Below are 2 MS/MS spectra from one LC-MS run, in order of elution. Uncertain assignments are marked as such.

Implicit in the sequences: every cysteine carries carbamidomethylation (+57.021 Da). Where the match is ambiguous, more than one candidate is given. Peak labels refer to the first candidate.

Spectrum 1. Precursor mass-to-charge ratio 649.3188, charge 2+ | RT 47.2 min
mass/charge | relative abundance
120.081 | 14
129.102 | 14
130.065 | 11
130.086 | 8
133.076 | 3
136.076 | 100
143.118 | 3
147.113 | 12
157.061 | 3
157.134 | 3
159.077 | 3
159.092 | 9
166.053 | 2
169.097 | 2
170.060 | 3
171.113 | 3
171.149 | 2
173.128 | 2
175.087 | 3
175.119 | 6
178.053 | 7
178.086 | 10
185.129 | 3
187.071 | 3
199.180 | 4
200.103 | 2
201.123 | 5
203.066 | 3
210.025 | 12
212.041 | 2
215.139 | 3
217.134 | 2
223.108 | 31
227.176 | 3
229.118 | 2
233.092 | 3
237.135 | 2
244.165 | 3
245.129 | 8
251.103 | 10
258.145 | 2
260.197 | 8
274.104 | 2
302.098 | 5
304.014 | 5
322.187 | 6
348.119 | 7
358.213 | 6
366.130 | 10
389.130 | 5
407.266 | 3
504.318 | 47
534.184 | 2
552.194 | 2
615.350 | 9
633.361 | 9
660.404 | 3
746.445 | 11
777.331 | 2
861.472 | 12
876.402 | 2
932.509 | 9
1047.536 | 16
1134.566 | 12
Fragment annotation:
120.081,imm F
129.102,y1-H2O
130.086,y1-NH3
136.076,imm Y
147.113,y1
159.077,internal-DA-CO
187.071,internal-DA
201.123,internal-DI-CO
203.066,internal-SD
217.134,internal-PF-CO
223.108,a2
229.118,internal-DI
233.092,b2-H2O
245.129,internal-PF
251.103,b2
260.197,y2
274.104,internal-SDA
302.098,internal-DAD
348.119,b3-H2O
358.213,internal-PFL
366.130,b3
389.130,internal-SDAD
407.266,y3
504.318,y4
534.184,b5-H2O
552.194,b5
615.350,y5-H2O
633.361,y5
746.445,y6
861.472,y7
932.509,y8
1047.536,y9
1134.566,y10
Peptide: YSDADIEPFLK (prob. 0.99)
Calculated monoisotopic mass: 1296.6238 Da | Cleavages seen: 10 of 10 | Protein match: Cytoskeleton-associated protein 5 (CKAP5, Q14008)

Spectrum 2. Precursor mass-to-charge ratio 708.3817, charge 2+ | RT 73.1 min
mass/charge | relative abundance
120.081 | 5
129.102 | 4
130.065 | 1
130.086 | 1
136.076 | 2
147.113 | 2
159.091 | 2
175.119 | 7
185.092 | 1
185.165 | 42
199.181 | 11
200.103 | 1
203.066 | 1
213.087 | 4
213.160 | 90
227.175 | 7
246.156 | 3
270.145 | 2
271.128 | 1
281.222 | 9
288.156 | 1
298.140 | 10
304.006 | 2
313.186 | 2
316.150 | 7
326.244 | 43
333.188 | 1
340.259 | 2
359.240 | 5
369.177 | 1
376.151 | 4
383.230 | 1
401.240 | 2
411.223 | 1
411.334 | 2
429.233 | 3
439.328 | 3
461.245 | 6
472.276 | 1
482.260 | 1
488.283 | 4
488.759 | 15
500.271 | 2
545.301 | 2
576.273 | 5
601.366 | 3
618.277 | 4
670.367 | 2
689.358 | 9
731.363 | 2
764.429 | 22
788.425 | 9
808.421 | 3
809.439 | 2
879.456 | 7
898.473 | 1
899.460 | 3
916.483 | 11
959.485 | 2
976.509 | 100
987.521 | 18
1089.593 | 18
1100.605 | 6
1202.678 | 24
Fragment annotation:
129.102,y1-H2O
130.086,y1-NH3
147.113,y1
159.091,imm W
313.186,b4
333.188,y2
429.233,y7-H2O(2+)
576.273,y4
689.358,y5
788.425,y6
Peptide: AVAAEVSVLENWK (prob. 0.65)

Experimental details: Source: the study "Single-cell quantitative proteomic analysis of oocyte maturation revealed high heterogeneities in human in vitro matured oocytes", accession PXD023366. The sample was sourced from Homo sapiens. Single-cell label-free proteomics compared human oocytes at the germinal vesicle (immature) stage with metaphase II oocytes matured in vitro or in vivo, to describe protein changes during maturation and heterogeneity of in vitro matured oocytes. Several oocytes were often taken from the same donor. Single oocytes lysed in RapiGest, reduced with DTT, alkylated with iodoacetamide, digested with trypsin, desalted on StageTips; label-free LC-MS/MS on a Q Exactive HF. Digestion was done with trypsin. Spectra were acquired by HCD fragmentation; the instrument was Q Exactive HF.